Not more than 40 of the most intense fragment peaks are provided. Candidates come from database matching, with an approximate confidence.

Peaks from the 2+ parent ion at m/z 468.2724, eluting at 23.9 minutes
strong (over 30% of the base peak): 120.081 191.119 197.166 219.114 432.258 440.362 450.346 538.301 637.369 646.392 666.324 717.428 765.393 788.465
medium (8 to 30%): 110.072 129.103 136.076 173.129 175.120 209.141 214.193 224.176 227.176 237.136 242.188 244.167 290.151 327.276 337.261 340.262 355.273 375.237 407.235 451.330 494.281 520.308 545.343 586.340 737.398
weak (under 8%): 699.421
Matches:
1. FAATIGLSR | 99%
Modified residues: none
Theoretical neutral mass: 934.5236 Da
Mass error: +7.1 ppm
Explained intensity: 42%
Cleavages seen: 7 of 8
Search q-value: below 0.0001
Observed mass: 934.530 Da
Order not fixed by the main ion series: L7-S8
What each peak is:
ion	m/z
immonium F	120.08
y1	175.12
a2	191.12
b2	219.11
b3	290.15
y3	375.24
y4	432.26
y5	545.34
y6	646.39
y7-H2O	699.42
y7	717.43
y8	788.47
Looks chimeric with: HVGLSGDVVYTVR (3+), giving b2 237.14, y4 538.30, y5 637.37, b7 666.32, b8 765.39

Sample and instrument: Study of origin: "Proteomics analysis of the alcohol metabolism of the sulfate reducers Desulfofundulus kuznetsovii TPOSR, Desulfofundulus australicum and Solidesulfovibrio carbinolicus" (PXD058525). Sample details: material: cells; genotype: wild type; treatment: electron donor: methanol; dose: 20 mM; medium: sulfate basal medium with cobalt and vitamin B12; time: mid-exponential phase. Protein digestion was performed with trypsin. Tandem mass spectra were obtained on Orbitrap Exploris 480 by means of HCD fragmentation.